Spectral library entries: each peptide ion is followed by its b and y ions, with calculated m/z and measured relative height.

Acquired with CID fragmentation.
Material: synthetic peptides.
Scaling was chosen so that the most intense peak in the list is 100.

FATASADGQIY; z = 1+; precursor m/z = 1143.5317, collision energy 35
549.27:2 b6
595.27:2 y5
664.29:9 b7
666.31:3 y6
721.32:2 b8
753.34:7 y7
824.38:3 y8
849.37:28 b9
925.43:7 y9
962.46:100 b10

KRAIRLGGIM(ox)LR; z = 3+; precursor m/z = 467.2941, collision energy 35
175.12:50 y1
274.66:7 y4^2
285.20:29 b2
288.20:43 y2
313.22:100 b5^2
331.69:14 y6^2
356.24:21 b3
369.76:7 b6^2
388.23:21 y7^2
398.27:21 b7^2
426.78:71 b8^2
435.24:64 y3
469.32:14 b4
483.32:36 b9^2
522.82:14 y9^2
548.32:29 y4
556.84:93 b10^2
558.34:86 y10^2
605.34:29 y5
613.38:93 b11^2
636.39:21 y11^2
662.37:29 y6
775.45:29 y7

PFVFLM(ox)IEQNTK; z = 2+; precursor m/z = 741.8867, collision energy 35
245.13:34 b2
248.16:5 y2
344.20:49 b3
362.20:16 y3
440.22:1 y7^2
490.26:34 y4
491.27:36 b4
570.29:2 y9^2
604.35:42 b5
619.30:71 y5
619.83:20 y10^2
693.36:15 y11^2
732.39:50 y6
751.38:19 b6
864.47:43 b7
879.42:93 y7
992.51:63 y8
993.51:64 b8
1121.57:29 b9
1139.58:100 y9
1235.61:10 b10
1238.64:60 y10
1336.66:15 b11
1385.71:5 y11

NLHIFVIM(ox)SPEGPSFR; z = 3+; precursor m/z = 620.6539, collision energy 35
228.13:1 b2
253.64:2 y4^2
282.15:3 y5^2
322.19:4 y2
362.71:2 b6^2
365.19:6 b3
395.20:76 y7^2
409.22:2 y3
419.25:9 b7^2
438.71:61 y8^2
478.28:8 b4
492.77:100 b8^2
506.27:30 y4
512.23:56 y9^2
536.29:65 b9^2
563.29:36 y5
568.77:52 y10^2
584.81:14 b10^2
625.35:5 b5
649.33:18 b11^2
677.84:26 b12^2
692.34:21 y6
724.41:57 b6
726.37:2 b13^2
748.38:2 y13^2
769.89:5 b14^2
789.39:81 y7
816.91:8 y14^2
837.50:60 b7
843.42:10 b15^2
873.46:2 y15^2
876.42:72 y8
984.53:30 b8
1023.46:9 y9
1071.57:27 b9
1354.68:1 b12

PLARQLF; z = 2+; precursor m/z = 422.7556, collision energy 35
166.09:20 y1
211.14:20 b2
219.64:2 b4^2
279.17:4 y2
282.18:3 b3
283.67:16 b5^2
317.69:4 y5^2
340.22:73 b6^2
374.23:2 y6^2
407.23:5 y3
438.28:5 b4
563.33:9 y4
566.34:10 b5
634.37:100 y5
679.42:37 b6
747.45:22 y6

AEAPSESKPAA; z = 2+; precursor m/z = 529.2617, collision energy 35
201.09:26 b2
258.14:8 y3
272.12:25 b3
369.18:1 b4
386.24:5 y4
393.70:88 y8^2
429.22:100 y9^2
456.21:1 b5
473.27:11 y5
484.74:8 b10^2
493.74:1 y10^2
585.25:7 b6
602.31:4 y6
672.28:4 b7
689.35:7 y7
786.40:76 y8
800.38:10 b8
857.44:22 y9

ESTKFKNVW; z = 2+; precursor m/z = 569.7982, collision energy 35
205.10:100 y1
304.17:20 y2
411.24:10 y6^2
418.21:10 y3
446.22:20 b4
461.76:40 y7^2
467.75:60 b8^2
505.28:70 y8^2
546.30:60 y4
693.37:100 y5
721.39:20 b6
821.47:30 y6
835.43:10 b7
922.51:10 y7
934.50:100 b8

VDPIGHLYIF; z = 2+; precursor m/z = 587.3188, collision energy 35
166.09:2 y1
215.10:4 b2
279.17:12 y2
312.16:1 b3
425.24:3 b4
431.74:1 y7^2
442.23:2 y3
448.24:10 b8^2
480.27:100 y8^2
482.26:4 b5
504.78:54 b9^2
537.78:12 y9^2
555.32:5 y4
619.32:4 b6
692.38:1 y5
732.40:3 b7
749.40:3 y6
862.48:2 y7
895.47:23 b8
959.53:16 y8
1008.55:36 b9
1074.56:1 y9